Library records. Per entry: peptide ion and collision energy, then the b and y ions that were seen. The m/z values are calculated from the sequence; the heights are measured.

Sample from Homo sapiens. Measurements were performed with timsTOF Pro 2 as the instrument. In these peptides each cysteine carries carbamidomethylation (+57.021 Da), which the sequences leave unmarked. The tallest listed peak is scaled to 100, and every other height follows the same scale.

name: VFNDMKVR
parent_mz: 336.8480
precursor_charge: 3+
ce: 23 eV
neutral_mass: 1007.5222
moz: [648.350,247.144,402.282,267.165,381.700,324.679,455.234,762.393,274.187,533.323,735.349]
i: [100.0,38.2,36.5,29.6,27.9,27.2,27.2,24.9,21.6,17.6,16.6]
ann: ["y5","b2","y3","y4++","y6++","y5++","y7++","y6","y2","y4","b6"]

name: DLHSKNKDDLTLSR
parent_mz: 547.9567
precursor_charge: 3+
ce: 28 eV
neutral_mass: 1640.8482
moz: [589.367,634.318,595.330,469.738,707.376,453.209,375.235,410.214,819.421,527.252,638.846,1061.559,474.261,366.177,938.469,476.283,704.394,823.442,947.516]
i: [100.0,74.2,71.9,66.4,60.9,58.6,48.4,48.4,47.7,45.3,44.5,43.8,43.0,38.3,34.4,32.0,30.5,20.3,18.8]
ann: ["y5","b11++","y10++","b8++","y12++","b4","y3","y7++","y7","b9++","y11++","y9","y8++","b3","b8","y4","y6","b7","y8"]

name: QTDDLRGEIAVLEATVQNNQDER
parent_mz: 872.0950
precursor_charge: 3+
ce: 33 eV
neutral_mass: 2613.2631
moz: [775.333,599.807,756.389,720.870,977.497,903.391,806.912,550.273,856.447,850.434,652.297,1034.519,1156.062,514.754,656.349,920.476,1099.538,661.290,915.417,1002.460,1303.587,1098.548,1174.545,419.188,547.247,1220.583,1198.606,1103.508,1311.690,1028.501]
i: [100.0,98.4,87.4,79.5,73.2,70.8,69.3,62.2,55.1,54.3,52.7,52.0,50.4,48.8,48.8,48.8,46.5,44.1,44.1,39.4,39.4,34.6,29.1,27.6,26.8,22.0,21.3,20.5,11.0,8.7]
ann: ["y6","b11++","b14++","b13++","b18++","y7","b15++","b10++","b16++","y15++","y11++","b19++","b21++","b9++","b12++","b17++","b10","y5","b8","y8","y11","b20++","y10","y3","y4","b22++","b11","y9","b12","b9"]

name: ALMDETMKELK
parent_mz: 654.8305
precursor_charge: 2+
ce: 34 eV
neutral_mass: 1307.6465
moz: [878.465,260.197,648.375,1162.548,1124.533,431.196,749.423,389.239,993.492,517.334,1049.464]
i: [100.0,90.4,75.9,74.7,71.1,65.0,61.4,55.4,55.4,50.6,42.2]
ann: ["y7","y2","y5","b10","y9","b4","y6","y3","y8","y4","b9"]

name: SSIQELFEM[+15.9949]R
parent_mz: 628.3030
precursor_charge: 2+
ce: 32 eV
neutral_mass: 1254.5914
moz: [840.392,598.265,968.451,711.349,416.214,451.197,288.155,1081.535,658.341,545.257,805.409,322.154]
i: [100.0,82.5,77.1,71.4,44.5,44.5,39.2,30.6,23.3,20.4,20.4,4.1]
ann: ["y6","y4","y7","y5","b4","y3","b3","y8","b6","b5","b7","y2"]